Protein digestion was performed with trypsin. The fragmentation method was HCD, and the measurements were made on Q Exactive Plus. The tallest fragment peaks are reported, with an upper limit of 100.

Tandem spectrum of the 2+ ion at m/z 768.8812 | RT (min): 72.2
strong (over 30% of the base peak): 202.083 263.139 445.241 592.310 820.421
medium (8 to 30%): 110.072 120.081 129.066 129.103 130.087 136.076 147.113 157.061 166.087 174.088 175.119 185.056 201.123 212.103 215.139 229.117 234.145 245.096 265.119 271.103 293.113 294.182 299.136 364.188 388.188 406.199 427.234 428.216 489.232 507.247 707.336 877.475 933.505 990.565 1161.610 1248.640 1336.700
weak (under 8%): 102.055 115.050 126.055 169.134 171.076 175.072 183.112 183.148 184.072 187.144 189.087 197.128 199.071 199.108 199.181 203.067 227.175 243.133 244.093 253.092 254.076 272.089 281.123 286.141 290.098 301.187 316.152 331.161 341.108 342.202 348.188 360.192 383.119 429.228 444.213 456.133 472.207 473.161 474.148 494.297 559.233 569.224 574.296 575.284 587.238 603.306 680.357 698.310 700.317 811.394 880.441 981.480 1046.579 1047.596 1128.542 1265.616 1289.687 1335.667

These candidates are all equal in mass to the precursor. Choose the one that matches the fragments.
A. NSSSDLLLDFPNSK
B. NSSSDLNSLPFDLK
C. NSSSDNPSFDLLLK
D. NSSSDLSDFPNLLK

Option A: NSSSDLLLDFPNSK. For the b and y ions, the match counts are 12 for A, 7 for B, 6 for C and 7 for D.

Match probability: 99%
Peak labels:
mz,ion
120.08,imm. F
129.10,y1-H2O+
130.09,y1-NH3+
147.11,y1+
157.06,internal-SS-H2O
174.09,a2+
175.07,internal-SS
184.07,b2-H2O+
185.06,b2-NH3+
199.18,internal-LL-CO
201.12,internal-DL-CO
202.08,b2+
203.07,internal-SD
212.10,internal-PN
227.18,internal-LL
229.12,internal-DL
234.15,y2+
271.10,b3-H2O+
272.09,b3-NH3+
281.12,internal-PNS-H2O
290.10,internal-SSD
299.14,internal-PNS
316.15,internal-SDL
331.16,y3-NH3+
342.20,internal-DLL
348.19,y3+
427.23,y4-H2O+
428.22,y4-NH3+
445.24,y4+
473.16,b5-H2O+
474.15,b5-NH3+
574.30,y5-H2O+
575.28,y5-NH3+
592.31,y5+
700.32,b7-NH3+
707.34,y6+
820.42,y7+
933.51,y8+
1046.58,y9+
1161.61,y10+
1248.64,y11+